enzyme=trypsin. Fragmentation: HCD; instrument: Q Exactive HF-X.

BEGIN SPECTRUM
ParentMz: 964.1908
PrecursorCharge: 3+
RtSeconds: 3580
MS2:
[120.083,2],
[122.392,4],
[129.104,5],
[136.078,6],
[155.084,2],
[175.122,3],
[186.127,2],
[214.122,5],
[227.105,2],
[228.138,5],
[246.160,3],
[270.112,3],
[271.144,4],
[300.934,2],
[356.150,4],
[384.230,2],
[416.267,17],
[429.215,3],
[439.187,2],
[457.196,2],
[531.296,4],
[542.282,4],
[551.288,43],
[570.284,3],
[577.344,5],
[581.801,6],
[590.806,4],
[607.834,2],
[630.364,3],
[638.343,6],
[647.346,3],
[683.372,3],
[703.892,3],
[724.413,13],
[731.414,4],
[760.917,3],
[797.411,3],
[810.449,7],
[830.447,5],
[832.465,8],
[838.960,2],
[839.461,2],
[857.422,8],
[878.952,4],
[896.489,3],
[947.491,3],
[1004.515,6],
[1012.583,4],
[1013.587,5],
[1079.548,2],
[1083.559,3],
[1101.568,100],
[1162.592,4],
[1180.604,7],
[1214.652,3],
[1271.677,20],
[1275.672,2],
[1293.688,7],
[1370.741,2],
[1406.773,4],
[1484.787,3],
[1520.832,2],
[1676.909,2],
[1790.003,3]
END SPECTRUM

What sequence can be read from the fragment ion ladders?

Precursor: m/z 964.1908; charge: 3+; neutral mass: 2889.551 Da.

We read the y series from the C-terminus, starting from water plus a proton (19.018):
y1 175.122: +156.104 = R
y2 246.160: +71.038 = A
y4 416.267: +170.107 = possibly A + V, or G + L/I (order not shown)
y5 531.296: +115.029 = D
y6 630.364: +99.068 = V
y7 731.414: +101.050 = T
y8 832.465: +101.051 = T
y9 947.491: +115.026 = D
y10 1004.515: +57.024 = G
y11 1101.568: +97.053 = P
y12 1214.652: +113.084 = L/I
y13 1271.677: +57.025 = G
y14 1370.741: +99.064 = V
y15 1484.787: +114.046 = N
MH+ minus the last y ion: 1405.77 = a gap of unknown composition

b-ion ladder, read starting at the N-terminus, from a single proton (1.007):
b? 577.344: +576.337 = a gap of unknown composition
b? 724.413: +147.069 = F
b? 1079.548: +355.135 = a gap of unknown composition
b? 1180.604: +101.056 = T
b? 1293.688: +113.084 = L/I
b? 1406.773: +113.085 = L/I
b? 1520.832: +114.059 = N
b? 1676.909: +156.077 = possibly G + V (order not shown)
b? 1790.003: +113.094 = L/I

From these steps alone: (576.337 Da)F(355.135 Da)TLLNVGLPGDTTVD(170.107 Da)AR. Each L may be isoleucine.

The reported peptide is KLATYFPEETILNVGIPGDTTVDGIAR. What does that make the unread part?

The gap of 576.337 is KLATY, calculated 576.327.
The gap of 355.135 is PEE, calculated 355.138.
The gap of 170.107 is GI, calculated 170.106.
The whole peptide comes to 2889.512 Da, against 2889.551 measured.

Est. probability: 99%
Ion assignments: y11 (1101.568); y11++ (551.288); y13 (1271.677); y4 (416.267); b6 (724.413); y8 (832.465); b11 (1293.688); b14++ (810.449); b10 (1180.604); y10 (1004.515); b11-H2O++ (638.343); imm(Y) (136.078); b10-H2O++ (581.801); int NV (214.122); b5 (577.344); b15-NH3++ (830.447); int LN (228.138); b12 (1406.773); int PEE (356.150); y7 (731.414); b10-H2O (1162.592); int NVG (271.144); b10++ (590.806); y11-H2O++ (542.282); y5 (531.296); y9 (947.491); int PGD (270.112); b11++ (647.346); int PEETIL (683.372); b16 (1790.003); b13++ (760.917); y12 (1214.652); int PEETI (570.284); y6 (630.364); y15 (1484.787); b12++ (703.892); y2 (246.160); y1 (175.122); y11-H2O (1083.559); int LNVG (384.230); b15 (1676.909); y12++ (607.834); b15++ isotope (839.461); b11-H2O (1275.672); y14 (1370.741); int PE (227.105); int PEET (457.196); int NV-CO (186.127); imm(F) (120.083); int PG (155.084); b15++ (838.960); b13 (1520.832); b9 (1079.548)